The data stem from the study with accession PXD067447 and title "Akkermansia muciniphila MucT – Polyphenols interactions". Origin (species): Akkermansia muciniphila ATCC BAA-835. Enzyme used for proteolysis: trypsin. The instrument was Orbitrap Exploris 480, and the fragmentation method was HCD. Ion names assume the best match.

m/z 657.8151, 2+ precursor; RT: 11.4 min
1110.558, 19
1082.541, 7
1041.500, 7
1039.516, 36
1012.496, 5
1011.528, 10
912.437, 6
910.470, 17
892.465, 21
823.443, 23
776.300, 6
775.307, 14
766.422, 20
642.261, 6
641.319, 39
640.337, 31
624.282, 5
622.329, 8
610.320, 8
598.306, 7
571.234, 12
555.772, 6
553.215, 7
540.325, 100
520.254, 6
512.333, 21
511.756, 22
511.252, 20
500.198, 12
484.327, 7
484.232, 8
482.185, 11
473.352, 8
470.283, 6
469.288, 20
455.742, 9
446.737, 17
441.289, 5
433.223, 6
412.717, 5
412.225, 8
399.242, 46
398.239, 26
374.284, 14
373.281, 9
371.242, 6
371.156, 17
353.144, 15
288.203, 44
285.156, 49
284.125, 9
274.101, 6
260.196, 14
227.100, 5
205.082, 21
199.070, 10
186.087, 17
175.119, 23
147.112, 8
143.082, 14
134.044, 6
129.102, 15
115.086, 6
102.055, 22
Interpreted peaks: y1 at 134.044, y2 at 205.082, y8 at 775.307, b4 at 469.288, b5 at 540.325, b7 at 766.422, b8 at 823.443, b8++ at 412.225, b9 at 910.470, b9++ at 455.742, b10 at 1039.516, b10++ at 520.254, b11 at 1110.558, b11++ at 555.772, b9-H2O at 892.465, b9-H2O++ at 446.737, b10-H2O++ at 511.252, b10-NH3++ at 511.756, a5 at 512.333, a10 at 1011.528, internal PEG at 284.125, internal NVA at 285.156, internal PEGS at 371.156, internal PEGSE at 500.198, internal PEGSEA at 571.234, imm(E) at 102.055
Best match: RVNVAPEGSEAAN(deam)
Match probability: 99%
Modified residues: deamidation on N13
Molecular formula: C53H87N17O22
Calculated monoisotopic mass: 1313.6212 Da
Mass error: -4.2 ppm
Bond coverage: 8 of 12
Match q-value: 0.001
Source protein: Large ribosomal subunit protein bL27 (rpmA, B2UNV3)
Residues: 75-87
Organism: Akkermansia muciniphila
Neutral mass: 1313.616 Da
Stretches of unproven order: R1-V4, P6-E7